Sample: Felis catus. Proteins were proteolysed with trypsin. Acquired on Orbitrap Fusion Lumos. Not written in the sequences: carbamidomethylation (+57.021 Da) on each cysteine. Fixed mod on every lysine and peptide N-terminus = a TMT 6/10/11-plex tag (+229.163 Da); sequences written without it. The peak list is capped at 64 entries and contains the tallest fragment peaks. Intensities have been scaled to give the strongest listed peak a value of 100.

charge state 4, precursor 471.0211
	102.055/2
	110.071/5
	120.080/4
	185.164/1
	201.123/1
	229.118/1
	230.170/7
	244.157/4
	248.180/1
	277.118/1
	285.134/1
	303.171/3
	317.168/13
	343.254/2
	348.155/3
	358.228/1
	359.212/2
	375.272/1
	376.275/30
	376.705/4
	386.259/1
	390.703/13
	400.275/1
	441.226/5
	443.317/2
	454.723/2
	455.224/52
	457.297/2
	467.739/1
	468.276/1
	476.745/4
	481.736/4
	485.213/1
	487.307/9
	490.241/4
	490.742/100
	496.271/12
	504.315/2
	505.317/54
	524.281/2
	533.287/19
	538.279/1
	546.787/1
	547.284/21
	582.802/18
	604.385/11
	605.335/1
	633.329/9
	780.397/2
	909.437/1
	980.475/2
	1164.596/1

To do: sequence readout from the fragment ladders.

A precursor at m/z 471.0211 with charge 4+ means a neutral mass of 1880.055 Da.

Take water plus a proton (19.018) as the start and read the y series from the C-terminus:
y1 376.275: +357.257 = K(+229.16)
y2 505.317: +129.042 = E
y3 604.385: +99.068 = V
What remains between the final y ion and the whole peptide (MH+)? 1276.68 = an open gap

From the N-terminus, the b series, with one proton (1.007) as its origin:
b1 359.212: +358.205 = E with the terminal +229.16
b2 496.271: +137.059 = H
b3 633.329: +137.058 = H
b4 780.397: +147.068 = F
b5 909.437: +129.040 = E
b6 980.475: +71.038 = A
b8 1164.596: +184.121 = a gap consistent with A + L/I

Across the two ladders, b 1164.596 to the complement of y 604.385: 113.09 = L/I

What the steps support is EHHFEA[184.121 Da]LVEK; they leave the rest open. Any L could be I.

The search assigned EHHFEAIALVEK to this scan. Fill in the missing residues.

- IA: calculated 184.121, observed 184.121
Peptide mass: 1880.056 Da (calculated).

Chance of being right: 99%
Fragment assignments: 376.275 y1; 505.317 y2; 604.385 y3; 359.212 b1; 496.271 b2; 633.329 b3; 317.168 b3²⁺; 780.397 b4; 390.703 b4²⁺; 909.437 b5; 455.224 b5²⁺; 980.475 b6; 490.742 b6²⁺; 547.284 b7²⁺; 1164.596 b8; 582.802 b8²⁺; 487.307 y2-H2O; 244.157 y2-H2O²⁺; 481.736 b6-H2O²⁺; 538.279 b7-H2O²⁺; 468.276 a2; 605.335 a3; 201.123 internal VE-CO; 229.118 internal VE; 277.118 internal FE; 285.134 internal HF; 348.155 internal FEA; 485.213 internal HFEA; 102.055 immonium E; 110.071 immonium H; 120.080 immonium F; 230.170 intact tag